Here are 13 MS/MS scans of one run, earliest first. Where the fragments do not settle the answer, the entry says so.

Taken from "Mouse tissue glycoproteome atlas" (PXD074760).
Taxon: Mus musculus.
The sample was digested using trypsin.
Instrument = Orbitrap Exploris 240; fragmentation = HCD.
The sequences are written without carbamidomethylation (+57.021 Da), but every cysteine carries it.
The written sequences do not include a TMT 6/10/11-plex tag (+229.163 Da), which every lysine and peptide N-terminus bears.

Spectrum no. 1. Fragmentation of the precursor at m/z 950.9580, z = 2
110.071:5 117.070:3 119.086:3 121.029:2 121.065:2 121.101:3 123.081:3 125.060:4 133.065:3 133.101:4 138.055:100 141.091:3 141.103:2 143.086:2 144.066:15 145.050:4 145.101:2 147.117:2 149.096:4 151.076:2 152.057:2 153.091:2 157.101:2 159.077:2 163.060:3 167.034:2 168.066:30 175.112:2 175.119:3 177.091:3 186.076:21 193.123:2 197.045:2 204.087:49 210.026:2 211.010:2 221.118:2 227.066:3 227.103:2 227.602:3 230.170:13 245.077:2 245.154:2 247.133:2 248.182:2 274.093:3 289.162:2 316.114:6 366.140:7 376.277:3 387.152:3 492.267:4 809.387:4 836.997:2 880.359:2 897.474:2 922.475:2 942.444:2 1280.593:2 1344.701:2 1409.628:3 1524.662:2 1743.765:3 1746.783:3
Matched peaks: 175.119 [y(1) +R], 289.162 [y(3) +GG], 880.359 [y(8)], 1280.593 [y(12)], 1409.628 [y(13) +E], 1524.662 [y(14) +D], 492.267 [b(2) +FD], 809.387 [b(5) +EST], 922.475 [b(6) +I], 942.444 [prec-17^2+], 230.170 [tag ion]
Hits:
- FDESTIVCNTSEGGR - high
Chemical formula: C75[13C]4H126N21[15N]O30S
Calculated mass: 1899.8835 Da
Share of listed intensity explained: 10%
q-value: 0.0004
Source protein: Galectin-2 (Lgals2, Q9CQW5)
Position in protein: 50-64

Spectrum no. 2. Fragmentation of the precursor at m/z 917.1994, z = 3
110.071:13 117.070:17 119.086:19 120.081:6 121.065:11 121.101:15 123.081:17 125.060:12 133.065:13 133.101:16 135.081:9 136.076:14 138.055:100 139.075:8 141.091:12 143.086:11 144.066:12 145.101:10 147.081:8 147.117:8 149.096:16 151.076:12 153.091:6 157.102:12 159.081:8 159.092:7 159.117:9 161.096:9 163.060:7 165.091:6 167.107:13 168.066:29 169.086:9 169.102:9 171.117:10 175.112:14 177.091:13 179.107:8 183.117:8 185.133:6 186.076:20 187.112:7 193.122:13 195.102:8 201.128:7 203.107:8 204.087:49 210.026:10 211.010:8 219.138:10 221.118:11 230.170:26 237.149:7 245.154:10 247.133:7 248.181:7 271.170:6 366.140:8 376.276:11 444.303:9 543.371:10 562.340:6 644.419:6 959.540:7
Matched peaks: 376.276 [y(1) +K], 562.340 [y(3) +GE], 444.303 [b(2) +TL], 543.371 [b(3) +V], 644.419 [b(4) +T], 959.540 [b(6) +WE], 159.092 [imm W], 230.170 [tag ion]
Hits:
- TLVTWEGNTLVCVQKGEK - high
Chemical formula: C114[13C]12H208N27[15N]3O35S
Calculated mass: 2748.5453 Da
Share of listed intensity explained: 10%
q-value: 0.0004
Source protein: Retinol-binding protein 2 (Rbp2, Q08652)
Position in protein: 85-102

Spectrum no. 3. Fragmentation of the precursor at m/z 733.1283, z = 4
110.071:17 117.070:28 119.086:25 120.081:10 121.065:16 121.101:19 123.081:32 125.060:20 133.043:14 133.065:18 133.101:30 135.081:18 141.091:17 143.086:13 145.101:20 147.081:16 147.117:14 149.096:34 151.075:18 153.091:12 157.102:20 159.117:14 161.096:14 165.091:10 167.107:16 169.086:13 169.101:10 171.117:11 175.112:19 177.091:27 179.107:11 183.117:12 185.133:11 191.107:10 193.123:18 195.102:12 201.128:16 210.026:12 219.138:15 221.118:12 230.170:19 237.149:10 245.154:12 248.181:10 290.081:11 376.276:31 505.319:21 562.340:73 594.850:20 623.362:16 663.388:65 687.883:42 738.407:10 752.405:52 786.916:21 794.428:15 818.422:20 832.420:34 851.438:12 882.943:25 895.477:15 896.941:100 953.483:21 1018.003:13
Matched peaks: 376.276 [y(1) +K], 505.319 [y(2) +E], 562.340 [y(3) +G], 663.388 [y(4) +T], 794.428 [y(5) +M], 895.477 [y(6) +T], 594.850 [b(8)^2+], 623.362 [b(9)^2+ +G], 687.883 [b(10)^2+ +E], 752.405 [b(11)^2+ +E], 832.420 [b(12)^2+ +C], 896.941 [b(13)^2+ +E], 953.483 [b(14)^2+ +L], 1018.003 [b(15)^2+ +E], 120.081 [imm F], 133.043 [imm C(cam)], 230.170 [tag ion]
Hits:
- VVRNEFTLGEECELETMTGEK - very high
Chemical formula: C119[13C]8H207N29[15N]2O43S2
Calculated mass: 2928.4615 Da
Share of listed intensity explained: 42%
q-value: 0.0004
Source protein: Fatty acid-binding protein, liver (Fabp1, P12710)
Position in protein: 58-78

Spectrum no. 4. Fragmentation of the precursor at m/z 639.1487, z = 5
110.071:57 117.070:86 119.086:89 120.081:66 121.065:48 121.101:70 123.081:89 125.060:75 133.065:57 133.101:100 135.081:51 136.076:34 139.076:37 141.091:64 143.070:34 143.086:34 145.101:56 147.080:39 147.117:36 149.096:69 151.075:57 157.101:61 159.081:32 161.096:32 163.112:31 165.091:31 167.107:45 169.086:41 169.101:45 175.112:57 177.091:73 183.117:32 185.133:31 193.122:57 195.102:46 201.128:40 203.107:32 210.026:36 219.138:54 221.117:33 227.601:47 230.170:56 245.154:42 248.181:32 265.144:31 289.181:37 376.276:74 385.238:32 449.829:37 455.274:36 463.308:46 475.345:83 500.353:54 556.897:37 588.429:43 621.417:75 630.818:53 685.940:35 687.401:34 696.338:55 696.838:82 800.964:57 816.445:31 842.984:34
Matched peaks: 376.276 [y(1) +K], 463.308 [y(2) +S], 687.401 [y(4) +SH], 816.445 [y(5) +E], 630.818 [y(9)^2+], 696.338 [y(10)^2+ +M], 449.829 [b(4)^2+], 500.353 [b(5)^2+ +T], 556.897 [b(6)^2+ +I], 621.417 [b(7)^2+ +E], 685.940 [b(8)^2+ +E], 800.964 [b(10)^2+ +DD], 842.984 [b(11)-17^2+], 110.071 [imm H], 230.170 [tag ion], 696.838 [y(10)^2+ isotope]
Hits:
- KVLVTIEEDDTVMEESVESHSK - very high
Chemical formula: C129[13C]12H234N29[15N]3O48S
Calculated mass: 3190.6888 Da
Share of listed intensity explained: 26%
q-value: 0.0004
Source protein: N-acetylneuraminate-9-phosphate synthase (Nans, Q99J77)
Position in protein: 334-355

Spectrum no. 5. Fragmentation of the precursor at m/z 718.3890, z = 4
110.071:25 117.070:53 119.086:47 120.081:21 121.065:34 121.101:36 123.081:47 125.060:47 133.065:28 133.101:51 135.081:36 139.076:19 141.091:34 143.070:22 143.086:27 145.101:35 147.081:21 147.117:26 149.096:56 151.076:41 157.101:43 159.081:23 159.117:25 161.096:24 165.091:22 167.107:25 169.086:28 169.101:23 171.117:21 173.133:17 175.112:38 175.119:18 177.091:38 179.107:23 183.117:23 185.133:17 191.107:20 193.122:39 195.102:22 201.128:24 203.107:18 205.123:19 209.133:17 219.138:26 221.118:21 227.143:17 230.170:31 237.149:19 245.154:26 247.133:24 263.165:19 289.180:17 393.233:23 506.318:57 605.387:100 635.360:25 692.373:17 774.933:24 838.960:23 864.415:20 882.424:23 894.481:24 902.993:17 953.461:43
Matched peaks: 175.119 [y(1) +R], 692.373 [y(6)], 774.933 [y(12)^2+], 838.960 [y(13)^2+ +Q], 902.993 [y(14)^2+ +Q], 393.233 [b(1) +Y], 506.318 [b(2) +L], 635.360 [b(3) +E], 882.424 [b(5) +CS], 953.461 [b(6) +A], 894.481 [y(14)-17^2+], 864.415 [b(5)-18], 120.081 [imm F], 230.170 [tag ion]
Hits:
- YLECSALQQDGVKEVFAEAVR - very high
Chemical formula: C121[13C]8H206N30[15N]2O39S
Calculated mass: 2869.5050 Da
Share of listed intensity explained: 20%
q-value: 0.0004
Source protein: Rho-related GTP-binding protein RhoG (Rhog, P84096)
Position in protein: 154-174

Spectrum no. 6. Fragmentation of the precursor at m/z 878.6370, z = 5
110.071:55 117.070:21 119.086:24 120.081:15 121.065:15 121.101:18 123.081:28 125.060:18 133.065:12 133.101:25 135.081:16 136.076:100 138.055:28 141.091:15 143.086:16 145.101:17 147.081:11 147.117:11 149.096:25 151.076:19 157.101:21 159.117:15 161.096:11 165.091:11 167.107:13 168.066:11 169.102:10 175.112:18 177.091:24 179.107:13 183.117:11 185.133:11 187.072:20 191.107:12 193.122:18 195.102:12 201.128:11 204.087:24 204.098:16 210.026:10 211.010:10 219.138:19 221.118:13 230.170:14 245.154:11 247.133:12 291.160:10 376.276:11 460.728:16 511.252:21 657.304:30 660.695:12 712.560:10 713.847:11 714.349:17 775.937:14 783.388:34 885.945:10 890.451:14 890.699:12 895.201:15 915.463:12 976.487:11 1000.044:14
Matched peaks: 204.098 [y(2) +NA], 783.388 [b(5)], 460.728 [b(6)^2+ +H], 511.252 [b(7)^2+ +T], 657.304 [b(9)^2+ +YE], 713.847 [b(10)^2+ +L], 187.072 [y(2)-17], 110.071 [imm H], 120.081 [imm F], 136.076 [imm Y], 230.170 [tag ion], 714.349 [b(10)^2+ isotope]
Hits:
- DYFGAHTYELLTKPGEFIHTNWTGHGGSVSSSSYNA - low

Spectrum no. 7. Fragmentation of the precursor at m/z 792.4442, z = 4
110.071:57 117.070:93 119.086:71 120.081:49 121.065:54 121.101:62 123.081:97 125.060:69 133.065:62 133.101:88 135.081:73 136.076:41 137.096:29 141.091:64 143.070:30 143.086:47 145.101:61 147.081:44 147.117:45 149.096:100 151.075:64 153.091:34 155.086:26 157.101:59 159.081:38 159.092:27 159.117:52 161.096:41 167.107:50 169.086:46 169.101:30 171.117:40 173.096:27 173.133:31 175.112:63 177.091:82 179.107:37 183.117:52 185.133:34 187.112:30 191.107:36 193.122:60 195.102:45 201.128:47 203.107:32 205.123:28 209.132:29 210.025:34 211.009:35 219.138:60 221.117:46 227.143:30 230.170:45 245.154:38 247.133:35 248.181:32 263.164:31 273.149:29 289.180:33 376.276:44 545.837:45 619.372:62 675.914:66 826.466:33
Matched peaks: 376.276 [y(1) +K], 545.837 [b(6)^2+], 619.372 [b(7)^2+ +F], 675.914 [b(8)^2+ +L], 826.466 [b(10)^2+ +WD], 110.071 [imm H], 120.081 [imm F], 159.092 [imm W], 230.170 [tag ion]
Hits:
- EKFGAVFLWDTGSSVGEITGHNK - low

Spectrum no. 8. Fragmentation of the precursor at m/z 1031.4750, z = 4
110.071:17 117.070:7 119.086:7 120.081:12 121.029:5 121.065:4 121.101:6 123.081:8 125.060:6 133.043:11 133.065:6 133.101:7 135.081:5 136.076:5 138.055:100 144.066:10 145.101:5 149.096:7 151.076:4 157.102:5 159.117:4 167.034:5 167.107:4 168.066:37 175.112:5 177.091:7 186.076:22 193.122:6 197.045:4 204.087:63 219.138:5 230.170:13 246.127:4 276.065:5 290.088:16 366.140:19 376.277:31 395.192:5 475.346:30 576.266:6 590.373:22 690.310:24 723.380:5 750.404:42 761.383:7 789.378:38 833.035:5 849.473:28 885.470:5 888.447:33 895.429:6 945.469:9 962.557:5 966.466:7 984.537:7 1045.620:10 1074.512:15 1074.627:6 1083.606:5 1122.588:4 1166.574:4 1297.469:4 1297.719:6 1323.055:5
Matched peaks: 376.277 [y(1) +K], 475.346 [y(2) +V], 590.373 [y(3) +D], 750.404 [y(4) +C], 849.473 [y(5) +V], 962.557 [y(6) +I], 1122.588 [y(7) +C], 576.266 [b(3) +CGE], 690.310 [b(4) +N], 789.378 [b(5) +V], 888.447 [b(6) +V], 945.469 [b(7) +G], 1074.512 [b(8) +E], 761.383 [a(5)], 110.071 [imm H], 120.081 [imm F], 133.043 [imm C(cam)], 230.170 [tag ion]
Hits:
- CGENVVGEGTGCTAMDQVFHVDCFTCIVCDVK - high
Chemical formula: C166[13C]8H274N44[15N]2O57S6
Calculated mass: 4121.8489 Da
Share of listed intensity explained: 42%
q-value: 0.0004
Source protein: Lipoma-preferred partner homolog (Lpp, Q8BFW7)
Position in protein: 420-451

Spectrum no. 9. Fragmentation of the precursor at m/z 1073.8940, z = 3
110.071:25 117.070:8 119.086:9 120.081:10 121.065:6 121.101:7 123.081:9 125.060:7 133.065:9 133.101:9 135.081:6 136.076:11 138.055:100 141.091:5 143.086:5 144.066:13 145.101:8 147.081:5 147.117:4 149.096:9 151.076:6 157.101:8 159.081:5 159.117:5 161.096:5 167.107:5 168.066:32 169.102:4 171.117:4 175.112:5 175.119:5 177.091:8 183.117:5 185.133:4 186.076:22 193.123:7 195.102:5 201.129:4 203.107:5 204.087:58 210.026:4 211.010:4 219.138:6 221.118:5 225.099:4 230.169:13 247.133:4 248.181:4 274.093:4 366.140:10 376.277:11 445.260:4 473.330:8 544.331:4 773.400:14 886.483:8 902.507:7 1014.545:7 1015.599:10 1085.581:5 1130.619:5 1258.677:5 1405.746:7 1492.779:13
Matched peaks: 175.119 [y(1) +R], 902.507 [y(9)], 1015.599 [y(10) +L], 1130.619 [y(11) +D], 1258.677 [y(12) +Q], 1405.746 [y(13) +F], 1492.779 [y(14) +S], 445.260 [b(2) +SQ], 544.331 [b(3) +V], 773.400 [b(5) +ND], 886.483 [b(6) +L], 1014.545 [b(7) +Q], 1085.581 [b(8) +A], 110.071 [imm H], 120.081 [imm F], 230.169 [tag ion]
Hits:
- SQVNDLQATFSGIHSFQDLSAGVLAQTR - high
Chemical formula: C137[13C]4H224N39[15N]O46
Calculated mass: 3218.6523 Da
Share of listed intensity explained: 22%
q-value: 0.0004
Source protein: Perilipin-3 (Plin3, Q9DBG5)
Position in protein: 368-395

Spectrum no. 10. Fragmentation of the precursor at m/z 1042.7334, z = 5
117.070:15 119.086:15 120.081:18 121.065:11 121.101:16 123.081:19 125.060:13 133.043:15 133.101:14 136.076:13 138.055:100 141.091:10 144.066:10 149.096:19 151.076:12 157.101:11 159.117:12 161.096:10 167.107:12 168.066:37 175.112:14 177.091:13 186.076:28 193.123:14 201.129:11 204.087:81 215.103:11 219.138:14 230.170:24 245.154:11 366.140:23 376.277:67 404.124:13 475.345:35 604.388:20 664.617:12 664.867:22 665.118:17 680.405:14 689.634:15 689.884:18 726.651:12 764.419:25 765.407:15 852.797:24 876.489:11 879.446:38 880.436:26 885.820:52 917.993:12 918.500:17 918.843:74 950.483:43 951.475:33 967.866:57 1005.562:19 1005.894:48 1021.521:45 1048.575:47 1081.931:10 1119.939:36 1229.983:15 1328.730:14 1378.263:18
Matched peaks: 376.277 [y(1) +K], 475.345 [y(2) +V], 604.388 [y(3) +E], 764.419 [y(4) +C], 879.446 [y(5) +D], 950.483 [y(6) +A], 1021.521 [y(7) +A], 680.405 [b(7)^2+], 917.993 [b(11)^2+], 852.797 [b(15)^3+], 885.820 [b(16)^3+ +V], 918.843 [b(17)^3+ +V], 967.866 [b(18)^3+ +F], 1005.562 [b(19)^3+ +L], 1048.575 [b(20)^3+ +E], 1119.939 [b(22)^3+ +VD], 215.103 [VD internal], 404.124 [DCQ internal], 120.081 [imm F], 133.043 [imm C(cam)], 136.076 [imm Y], 230.170 [tag ion], 918.500 [b(11)^2+ isotope], 1005.894 [b(19)^3+ isotope]
Hits:
- MIKPFFHSLCDKYSNVVFLEVDVDDCQDVAADCEVK - high
Chemical formula: C220[13C]16H366N50[15N]4O69S4
Calculated mass: 5208.6092 Da
Share of listed intensity explained: 49%
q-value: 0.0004
Source protein: Thioredoxin (Txn, P10639)
Position in protein: 37-72

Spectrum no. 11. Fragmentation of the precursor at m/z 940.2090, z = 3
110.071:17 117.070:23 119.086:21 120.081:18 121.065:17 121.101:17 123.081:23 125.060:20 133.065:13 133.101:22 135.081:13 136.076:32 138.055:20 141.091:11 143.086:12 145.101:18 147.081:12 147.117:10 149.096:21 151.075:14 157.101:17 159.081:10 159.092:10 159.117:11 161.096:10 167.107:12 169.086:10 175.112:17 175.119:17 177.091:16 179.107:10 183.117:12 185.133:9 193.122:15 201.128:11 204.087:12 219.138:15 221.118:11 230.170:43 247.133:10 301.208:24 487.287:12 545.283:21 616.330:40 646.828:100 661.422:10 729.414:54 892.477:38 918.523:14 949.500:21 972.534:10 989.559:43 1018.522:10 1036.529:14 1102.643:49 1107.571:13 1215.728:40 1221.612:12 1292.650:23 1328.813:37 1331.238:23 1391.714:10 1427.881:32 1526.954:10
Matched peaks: 175.119 [y(1) +R], 661.422 [y(3) +KE], 918.523 [y(5) +QE], 989.559 [y(6) +A], 1102.643 [y(7) +I], 1215.728 [y(8) +L], 1328.813 [y(9) +L], 1427.881 [y(10) +V], 1526.954 [y(11) +V], 301.208 [b(1) +A], 487.287 [b(2) +W], 616.330 [b(3) +E], 729.414 [b(4) +L], 892.477 [b(5) +Y], 949.500 [b(6) +G], 1036.529 [b(7) +S], 1107.571 [b(8) +A], 1221.612 [b(9) +N], 1292.650 [b(10) +A], 1391.714 [b(11) +V], 972.534 [y(6)-17], 1018.522 [b(7)-18], 136.076 [imm Y], 159.092 [imm W], 230.170 [tag ion]
Hits:
- AWELYGSANAVVLLIAQEKER - very high
Chemical formula: C123[13C]8H210N30[15N]2O36
Calculated mass: 2817.5795 Da
Share of listed intensity explained: 48%
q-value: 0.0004

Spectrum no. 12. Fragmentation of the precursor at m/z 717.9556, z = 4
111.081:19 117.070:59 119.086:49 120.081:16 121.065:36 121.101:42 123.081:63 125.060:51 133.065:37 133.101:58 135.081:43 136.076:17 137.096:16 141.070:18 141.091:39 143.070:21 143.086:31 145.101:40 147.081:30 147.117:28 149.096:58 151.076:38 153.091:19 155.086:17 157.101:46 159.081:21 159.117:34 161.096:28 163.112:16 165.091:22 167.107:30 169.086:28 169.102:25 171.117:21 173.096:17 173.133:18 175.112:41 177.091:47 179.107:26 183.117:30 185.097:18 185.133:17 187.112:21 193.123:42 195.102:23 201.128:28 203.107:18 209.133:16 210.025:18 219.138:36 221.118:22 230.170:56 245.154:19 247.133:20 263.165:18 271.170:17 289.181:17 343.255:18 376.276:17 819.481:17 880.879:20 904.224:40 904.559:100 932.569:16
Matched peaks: 376.276 [y(1) +K], 343.255 [b(1) +I], 819.481 [b(5)], 932.569 [b(6) +L], 120.081 [imm F], 136.076 [imm Y], 230.170 [tag ion]
Hits:
- IAIYELLFKEGVMVAKK - high
Chemical formula: C125[13C]16H234N24[15N]4O31S
Calculated mass: 2867.7734 Da
Share of listed intensity explained: 8%
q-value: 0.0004

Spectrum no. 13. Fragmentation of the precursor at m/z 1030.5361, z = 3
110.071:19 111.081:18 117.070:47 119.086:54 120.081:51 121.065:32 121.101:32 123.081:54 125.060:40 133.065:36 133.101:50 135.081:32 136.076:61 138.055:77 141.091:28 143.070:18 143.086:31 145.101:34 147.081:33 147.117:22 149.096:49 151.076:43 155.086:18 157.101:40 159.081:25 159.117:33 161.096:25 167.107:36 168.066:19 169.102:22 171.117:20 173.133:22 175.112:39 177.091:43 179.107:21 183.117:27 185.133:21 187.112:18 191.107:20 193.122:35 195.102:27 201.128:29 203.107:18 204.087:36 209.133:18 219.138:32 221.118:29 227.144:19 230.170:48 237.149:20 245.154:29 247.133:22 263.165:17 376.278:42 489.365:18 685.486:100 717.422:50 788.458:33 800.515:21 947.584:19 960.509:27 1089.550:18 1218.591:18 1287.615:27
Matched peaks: 376.278 [y(1) +K], 489.365 [y(2) +I], 685.486 [y(4) +PV], 800.515 [y(5) +D], 947.584 [y(6) +F], 717.422 [b(5)], 788.458 [b(6) +A], 960.509 [b(8) +GD], 1089.550 [b(9) +E], 1218.591 [b(10) +E], 1287.615 [b(11)-18], 120.081 [imm F], 136.076 [imm Y], 230.170 [tag ion]
Hits:
- TVGMVAGDEESYEVFADLFDPVIK - high
Chemical formula: C135[13C]8H219N27[15N]2O44S
Calculated mass: 3088.5721 Da
Share of listed intensity explained: 26%
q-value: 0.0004
Source protein: Creatine kinase S-type, mitochondrial (Ckmt2, Q6P8J7)
Position in protein: 105-128